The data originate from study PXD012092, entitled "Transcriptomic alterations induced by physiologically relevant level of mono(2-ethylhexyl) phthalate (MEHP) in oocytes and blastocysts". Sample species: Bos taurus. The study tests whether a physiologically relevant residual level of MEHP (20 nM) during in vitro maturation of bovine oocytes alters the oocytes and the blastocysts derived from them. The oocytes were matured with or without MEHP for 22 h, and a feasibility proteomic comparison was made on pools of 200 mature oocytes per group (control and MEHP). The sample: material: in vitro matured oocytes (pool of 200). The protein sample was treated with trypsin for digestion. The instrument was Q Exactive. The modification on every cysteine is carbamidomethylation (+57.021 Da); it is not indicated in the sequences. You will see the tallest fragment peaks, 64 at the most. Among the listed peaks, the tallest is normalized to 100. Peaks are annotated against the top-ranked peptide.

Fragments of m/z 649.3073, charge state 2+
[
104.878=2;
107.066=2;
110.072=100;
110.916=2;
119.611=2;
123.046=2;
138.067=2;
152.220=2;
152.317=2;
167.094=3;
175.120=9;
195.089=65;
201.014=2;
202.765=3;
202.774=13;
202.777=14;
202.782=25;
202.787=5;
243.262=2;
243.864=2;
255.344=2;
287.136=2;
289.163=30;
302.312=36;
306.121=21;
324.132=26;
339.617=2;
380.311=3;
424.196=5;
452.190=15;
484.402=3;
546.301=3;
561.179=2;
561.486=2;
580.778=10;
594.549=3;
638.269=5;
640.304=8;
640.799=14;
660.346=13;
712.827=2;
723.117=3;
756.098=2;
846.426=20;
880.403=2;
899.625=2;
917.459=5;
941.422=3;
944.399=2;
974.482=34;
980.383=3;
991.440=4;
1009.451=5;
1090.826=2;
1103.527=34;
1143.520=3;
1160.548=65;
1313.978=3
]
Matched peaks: y1 175.120, y2 289.163, y4 546.301, y5 660.346, y6 846.426, y7 917.459, y8 974.482, y9 1103.527, y10 1160.548, y10^2 580.778, b2 195.089, b3 324.132, b5 452.190, b6 638.269, b8 880.403, b9 1009.451, y10-NH3 1143.520, b3-H2O 306.121, b9-H2O 991.440, a2 167.094, a5 424.196, p-H2O^2 640.304, p-NH3^2 640.799, imm. H 110.072
Top hit: HGEGAWNKENR - 0.99
Modified residues: none; Elemental formula: C54H80N20O18; Monoisotopic mass: 1296.5959 Da; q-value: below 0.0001; Precursor neutral mass: 1296.600 Da; Order taken from the database: none